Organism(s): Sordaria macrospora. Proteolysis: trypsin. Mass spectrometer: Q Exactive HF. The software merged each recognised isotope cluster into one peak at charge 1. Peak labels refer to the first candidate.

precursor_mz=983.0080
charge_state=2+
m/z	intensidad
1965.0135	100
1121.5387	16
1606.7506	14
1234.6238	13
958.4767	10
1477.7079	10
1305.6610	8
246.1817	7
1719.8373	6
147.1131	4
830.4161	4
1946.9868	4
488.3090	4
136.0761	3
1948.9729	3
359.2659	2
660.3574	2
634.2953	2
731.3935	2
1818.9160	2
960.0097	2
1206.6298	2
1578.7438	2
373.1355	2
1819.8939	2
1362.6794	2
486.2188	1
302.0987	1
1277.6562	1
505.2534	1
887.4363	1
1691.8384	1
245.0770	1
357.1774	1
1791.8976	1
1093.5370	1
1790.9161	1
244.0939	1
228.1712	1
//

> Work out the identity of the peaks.
147.1131: y1, 246.1817: y2, 359.2659: y3, 488.3090: y4, 660.3574: y6, 731.3935: y7, 505.2534: b4, 634.2953: b5, 830.4161: b7, 887.4363: b8, 958.4767: b9, 1121.5387: b10, 1234.6238: b11, 1305.6610: b12, 1362.6794: b13, 1477.7079: b14, 1606.7506: b15, 1719.8373: b16, 1818.9160: b17, 228.1712: y2-H2O, 1791.8976: y17-NH3, 1093.5370: a10, 1206.6298: a11, 1691.8384: a16, 1790.9161: a17, 1965.0135: p, 244.0939: int AGD, 245.0770: int DE, 302.0987: int GDE, 357.1774: int LAGD, 373.1355: int AGDE, 136.0761: immonium Y

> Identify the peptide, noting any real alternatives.
1. RGQYT[Formyl]PVGAYLAGDEIVK: high, 90%

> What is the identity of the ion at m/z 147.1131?
Assignment for m/z 147.1131: y1, i.e. the last residue (K), charge 1+.